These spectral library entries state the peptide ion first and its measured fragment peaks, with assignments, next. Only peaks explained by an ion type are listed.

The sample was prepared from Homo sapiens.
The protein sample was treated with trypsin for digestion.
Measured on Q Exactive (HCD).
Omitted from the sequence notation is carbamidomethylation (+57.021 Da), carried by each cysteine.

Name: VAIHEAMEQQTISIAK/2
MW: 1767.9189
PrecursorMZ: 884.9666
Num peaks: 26
110.072 999 imm(H)
129.102 500 y1-H2O
130.086 141 y1-NH3
147.113 232 y1
171.113 231 b2
200.139 119 y2-H2O
218.150 502 y2
223.155 83 internal IH-CO
239.115 222 internal HE-CO
249.098 374 internal HE-H2O
251.150 304 internal IH
267.108 370 internal HE
320.134 114 internal HEA-H2O
322.187 95 internal AIH
338.146 79 internal HEA
380.192 136 internal IHE
393.261 130 a4
418.266 587 y4
421.256 270 b4
451.230 103 internal AIHE
531.355 119 y5
550.297 336 b5
569.274 93 b10++
611.284 83 b11-NH3++
621.339 121 b6
632.398 102 y6
How sure: 0.99